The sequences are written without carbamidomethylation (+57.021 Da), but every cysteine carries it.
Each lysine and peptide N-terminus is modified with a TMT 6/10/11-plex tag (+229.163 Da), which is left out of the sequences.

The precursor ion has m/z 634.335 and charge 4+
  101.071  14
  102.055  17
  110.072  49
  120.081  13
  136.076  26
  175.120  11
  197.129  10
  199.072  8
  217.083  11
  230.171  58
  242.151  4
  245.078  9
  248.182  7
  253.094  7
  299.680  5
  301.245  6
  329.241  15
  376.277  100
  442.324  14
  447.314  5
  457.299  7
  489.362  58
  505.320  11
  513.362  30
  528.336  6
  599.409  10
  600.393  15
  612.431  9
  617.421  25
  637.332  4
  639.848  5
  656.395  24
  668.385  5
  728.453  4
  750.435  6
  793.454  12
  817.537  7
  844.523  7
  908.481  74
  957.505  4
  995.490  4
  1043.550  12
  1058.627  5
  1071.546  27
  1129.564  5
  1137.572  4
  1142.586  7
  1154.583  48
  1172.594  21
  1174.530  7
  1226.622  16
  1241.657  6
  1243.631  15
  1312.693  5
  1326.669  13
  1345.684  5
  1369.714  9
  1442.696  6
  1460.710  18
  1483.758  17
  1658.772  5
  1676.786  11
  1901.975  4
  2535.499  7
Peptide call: VQAQHDYTATDTDELQLK
Chance of being right: 99%
Also possible: none
Molecular formula: C104[13C]8H178N26[15N]2O38; Calculated mass: 2533.3066 Da; Matched intensity: 70%; Bonds covered: 12 of 17; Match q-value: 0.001; Protein match: Myc box-dependent-interacting protein 1 (BIN1, O00499); Location: 525-542; Taxon: Homo sapiens; Observed mass: 2533.311 Da
Fragment matches:
* 101.071 = immonium Q
* 102.055 = immonium E
* 110.072 = immonium H
* 136.076 = immonium Y
* 199.072 = int TD-H2O
* 217.083 = int TD
* 230.171 = cleaved tag
* 242.151 = int LQ
* 245.078 = int DE
* 253.094 = int HD
* 301.245 = a1
* 329.241 = b1
* 376.277 = y1
* 457.299 = b2
* 489.362 = y2
* 528.336 = b3
* 599.409 = y3-H2O
* 600.393 = y3-NH3
* 617.421 = y3
* 656.395 = b4
* 793.454 = b5
* 908.481 = b6
* 995.490 = y15-NH3^2+
* 1043.550 = a7
* 1071.546 = b7
* 1154.583 = b8-H2O
* 1172.594 = b8
* 1243.631 = b9
* 1326.669 = b10-H2O

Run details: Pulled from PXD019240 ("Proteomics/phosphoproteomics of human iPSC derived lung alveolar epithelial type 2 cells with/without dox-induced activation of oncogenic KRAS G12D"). Derived from Homo sapiens. Enzyme used for proteolysis: trypsin. Measurements were performed with Q Exactive HF-X as the instrument. Charge deconvolution was applied to those fragments whose charge was readable.